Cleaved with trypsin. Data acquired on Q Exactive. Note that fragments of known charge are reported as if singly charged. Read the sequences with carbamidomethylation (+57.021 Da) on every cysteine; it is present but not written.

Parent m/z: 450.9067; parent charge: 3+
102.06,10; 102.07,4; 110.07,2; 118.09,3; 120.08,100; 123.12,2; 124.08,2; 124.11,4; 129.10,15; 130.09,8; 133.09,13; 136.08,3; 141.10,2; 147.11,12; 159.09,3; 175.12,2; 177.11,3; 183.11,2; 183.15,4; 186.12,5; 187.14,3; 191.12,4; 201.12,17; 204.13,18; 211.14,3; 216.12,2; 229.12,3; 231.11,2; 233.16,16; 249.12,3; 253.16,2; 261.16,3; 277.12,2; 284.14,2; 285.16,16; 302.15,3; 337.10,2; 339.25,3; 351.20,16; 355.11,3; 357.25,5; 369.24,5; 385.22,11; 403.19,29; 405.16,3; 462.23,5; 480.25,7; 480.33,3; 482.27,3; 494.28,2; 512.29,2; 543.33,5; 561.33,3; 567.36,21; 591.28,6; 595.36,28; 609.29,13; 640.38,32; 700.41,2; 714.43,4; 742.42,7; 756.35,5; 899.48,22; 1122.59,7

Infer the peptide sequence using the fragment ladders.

The precursor has m/z 450.9067 and charge 3+, which gives a neutral mass of 1349.698 Da.

y series | from C-terminus | start H2O + H+ (19.018):
y1 147.11: +128.09 = K
y2 204.13: +57.02 = G
y3 351.20: +147.07 = F
y4 480.25: +129.05 = E
y5 609.29: +129.04 = E
y6 756.35: +147.06 = F
y(n) 1122.59: +366.24 = unidentified residues
Last y -> MH+ (whole peptide): 228.12 = a gap that could be D + L/I, or E + V

b ions, from the N-terminus, starting at a proton (1.007):
b2 229.12: +228.11 = a gap that could be D + L/I, or E + V, or M + P
b3 385.22: +156.10 = R
b4 482.27: +97.05 = P
b5 595.36: +113.09 = L/I
b6 742.42: +147.06 = F

These steps get as far as [228.11 Da]RPLFEEFGK, leaving the gaps open. Leu and Ile weigh the same, so both are written L.

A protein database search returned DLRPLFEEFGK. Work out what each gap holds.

Gap 228.11 -> DL (228.111)
Calculated mass 1349.698 Da; observed 1349.698 Da.

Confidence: firm, 99%
Explained peaks:
| m/z | ion |
|---|---|
| 102.06 | imm. E |
| 120.08 | imm. F |
| 129.10 | y1-H2O |
| 130.09 | y1-NH3 |
| 147.11 | y1 |
| 183.15 | internal PL-CO |
| 186.12 | y2-H2O |
| 201.12 | a2 |
| 204.13 | y2 |
| 211.14 | internal PL |
| 229.12 | b2 |
| 233.16 | internal LF-CO |
| 249.12 | internal FE-CO |
| 261.16 | internal LF |
| 277.12 | internal FE |
| 351.20 | y3 |
| 385.22 | b3 |
| 462.23 | y4-H2O |
| 480.25 | y4 |
| 480.33 | internal LRPL |
| 482.27 | b4 |
| 567.36 | a5 |
| 591.28 | y5-H2O |
| 595.36 | b5 |
| 609.29 | y5 |
| 714.43 | a6 |
| 742.42 | b6 |
| 756.35 | y6 |
| 1122.59 | y9 |